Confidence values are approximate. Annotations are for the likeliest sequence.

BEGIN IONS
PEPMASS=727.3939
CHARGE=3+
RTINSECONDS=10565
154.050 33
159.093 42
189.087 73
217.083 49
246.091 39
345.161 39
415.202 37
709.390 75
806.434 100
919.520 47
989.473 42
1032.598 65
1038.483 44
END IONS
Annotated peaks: y_6 at 806.434 | y_7 at 919.520 | y_8 at 1032.598 | b_2 at 217.083 | a_2 at 189.087 | MN internal at 246.091 | MNV internal at 345.161
Suggested sequence: SEMNVLFDVLLIFLFHSR [weak, 60%]
Precursor neutral mass: 2179.160 Da

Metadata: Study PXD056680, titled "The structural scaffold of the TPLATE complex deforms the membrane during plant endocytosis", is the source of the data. Material from Arabidopsis thaliana was analysed. enzyme=trypsin.